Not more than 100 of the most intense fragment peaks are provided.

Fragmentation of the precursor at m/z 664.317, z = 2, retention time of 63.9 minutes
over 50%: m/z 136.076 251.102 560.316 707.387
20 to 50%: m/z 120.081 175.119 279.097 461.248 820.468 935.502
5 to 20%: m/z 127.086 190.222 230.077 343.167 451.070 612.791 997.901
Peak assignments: [(251.102, "a2"), (707.387, "y6"), (136.076, "immonium Y"), (560.316, "y5"), (175.119, "y1"), (820.468, "y7"), (120.081, "immonium F"), (461.248, "y4"), (279.097, "b2"), (935.502, "y8"), (230.077, "int. ND"), (343.167, "y3-NH3")]
Hits:
- DYNDLFVTNAR (99%)
Modifications: none | Elemental formula: C58H86N16O20 | Calculated monoisotopic mass: 1326.6204 Da | Bonds covered: 7 of 10 | Taxon: Salpingoeca rosetta | Order not shown by the fragments: D1-Y2, T8-A10

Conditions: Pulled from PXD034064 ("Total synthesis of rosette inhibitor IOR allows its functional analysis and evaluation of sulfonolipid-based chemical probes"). Photoaffinity probe (7.5 µM) labelling with UV crosslinking, then click chemistry to biotin-TAMRA. Streptavidin enrichment with on-bead trypsin/Lys-C digestion, or in-gel digestion. Nano-LC on a 50 cm C18 column, DDA on Q Exactive Plus/HF. Digestion enzyme: trypsin.